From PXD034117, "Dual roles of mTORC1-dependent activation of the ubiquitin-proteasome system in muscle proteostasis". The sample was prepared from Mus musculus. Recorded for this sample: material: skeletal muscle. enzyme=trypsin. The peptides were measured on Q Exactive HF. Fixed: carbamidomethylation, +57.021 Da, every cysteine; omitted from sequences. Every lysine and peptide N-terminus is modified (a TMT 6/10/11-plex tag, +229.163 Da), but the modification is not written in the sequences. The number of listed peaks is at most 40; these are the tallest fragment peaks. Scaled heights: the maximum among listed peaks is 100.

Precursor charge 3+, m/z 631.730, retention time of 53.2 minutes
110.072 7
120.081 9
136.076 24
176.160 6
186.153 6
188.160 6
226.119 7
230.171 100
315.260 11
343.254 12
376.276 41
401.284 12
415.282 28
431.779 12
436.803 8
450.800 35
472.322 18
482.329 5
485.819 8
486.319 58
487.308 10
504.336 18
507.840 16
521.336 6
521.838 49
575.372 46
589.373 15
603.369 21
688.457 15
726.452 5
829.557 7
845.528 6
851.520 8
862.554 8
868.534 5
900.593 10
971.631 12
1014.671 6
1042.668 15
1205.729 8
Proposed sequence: IKEAAAYIAQK (90%)
Modifications: only the fixed ones
Molecular formula: C79[13C]12H152N17[15N]3O22
Matched intensity: 76%
Backbone bonds with an ion: 9 of 10
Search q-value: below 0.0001
Protein's organism: Mus musculus
Neutral mass: 1892.168 Da
Identified fragments: 376.276 [y1], 504.336 [y2], 575.372 [y3], 688.457 [y4], 851.520 [y5], 343.254 [b1], 829.557 [b3], 415.282 [b3++], 900.593 [b4], 450.800 [b4++], 971.631 [b5], 486.319 [b5++], 1042.668 [b6], 521.838 [b6++], 1205.729 [b7], 603.369 [b7++], 487.308 [y2-NH3], 315.260 [a1], 1014.671 [a6], 136.076 [imm. Y], 230.171 [cleaved tag]